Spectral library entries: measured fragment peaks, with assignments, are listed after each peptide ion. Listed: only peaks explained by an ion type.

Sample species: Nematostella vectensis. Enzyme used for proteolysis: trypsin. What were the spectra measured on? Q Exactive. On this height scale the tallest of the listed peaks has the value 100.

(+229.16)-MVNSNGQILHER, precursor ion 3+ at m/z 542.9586
101.071 = 15.2 imm(Q)
110.071 = 41.4 imm(H)
172.071 = 10.9 internal NG
175.118 = 67.9 y1
186.087 = 14.5 internal GQ
202.081 = 8.5 internal NS
230.169 = 25.3 whole tag
251.149 = 16.0 internal LH
259.103 = 14.3 internal SNG
267.108 = 10.5 internal HE
304.160 = 26.2 y2
333.214 = 10.9 a1
361.209 = 48.1 b1
424.192 = 15.1 y3-NH3
432.283 = 8.4 a2
441.219 = 99.1 y3
460.277 = 61.7 b2
537.277 = 11.5 p-NH3³⁺
554.302 = 100.0 y4
574.320 = 75.9 b3
633.357 = 15.3 a4
643.341 = 12.3 b4-H2O
661.351 = 40.6 b4
667.386 = 64.8 y5
775.393 = 15.1 b5
778.417 = 14.0 y6-NH3
795.444 = 13.1 y6
814.405 = 13.5 b6-H2O
832.415 = 39.8 b6
835.438 = 7.6 y7-NH3
852.464 = 23.1 y7
943.446 = 15.2 b7-NH3
960.473 = 23.2 b7
Confidence in the match: 99%

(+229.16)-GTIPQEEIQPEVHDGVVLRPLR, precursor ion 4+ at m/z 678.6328
101.071 = 12.0 imm(Q)
102.055 = 15.2 imm(E)
110.071 = 10.6 imm(H)
175.119 = 15.1 y1
226.118 = 19.8 internal PQ
241.081 = 4.7 internal EE-H2O
242.149 = 4.9 internal IQ
253.092 = 4.9 internal HD
259.092 = 8.6 internal EE
326.170 = 5.7 internal PEV
355.160 = 22.3 internal PQE
385.255 = 8.1 y3
388.238 = 22.2 b2
473.328 = 14.4 a3
484.203 = 11.1 internal PQEE
501.322 = 100.0 b3
578.256 = 9.0 internal PEVHD
598.374 = 6.0 b4
726.433 = 25.4 b5
855.475 = 10.7 b6
909.596 = 40.6 y8
1007.596 = 4.7 y9-NH3
1024.624 = 5.9 y9
1097.603 = 5.8 b8
1144.657 = 5.5 y10-NH3
1161.683 = 12.5 y10
1260.750 = 19.6 y11
1389.794 = 6.3 y12
1469.825 = 8.6 y13-NH3
1486.846 = 70.9 y13
1596.896 = 4.4 y14-H2O
1597.880 = 17.9 y14-NH3
1614.905 = 4.6 y14
1727.988 = 7.3 y15
Confidence in the match: 99%

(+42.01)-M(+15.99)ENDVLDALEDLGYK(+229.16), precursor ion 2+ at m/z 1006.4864
104.053 = 75.1 imm(M)
190.052 = 100.0 b1
230.169 = 58.2 whole tag
341.108 = 25.2 internal END-H2O
359.118 = 62.3 internal END
376.275 = 80.7 y1
484.165 = 12.4 b4-CH4SO
530.153 = 12.5 b4-H2O
539.339 = 29.2 y2
548.163 = 74.9 b4
596.358 = 79.6 y3
647.231 = 25.3 b5
709.442 = 42.0 y4
824.468 = 39.9 y5
953.511 = 39.7 y6
1066.596 = 23.0 y7
1137.635 = 23.8 y8
1252.661 = 31.2 y9
1365.745 = 27.0 y10
Confidence in the match: 99%

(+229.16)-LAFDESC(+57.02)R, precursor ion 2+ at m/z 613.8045
102.055 = 9.6 imm(E)
112.087 = 18.8 imm(R-NH3)
120.081 = 8.0 imm(F)
133.043 = 16.4 imm(C(cam))
158.092 = 19.0 y1-NH3
175.119 = 65.5 y1
230.169 = 100.0 whole tag
315.258 = 21.3 a1
318.122 = 16.8 y2-NH3
343.253 = 31.2 b1
405.154 = 7.8 y3-NH3
414.289 = 22.9 b2
422.180 = 24.4 y3
551.222 = 45.9 y4
561.357 = 12.8 b3
604.797 = 7.4 p-H2O²⁺
676.383 = 56.8 b4
777.428 = 7.9 a5
805.426 = 27.1 b5
813.316 = 8.9 y6
884.352 = 34.2 y7
892.456 = 11.5 b6
Confidence in the match: 99%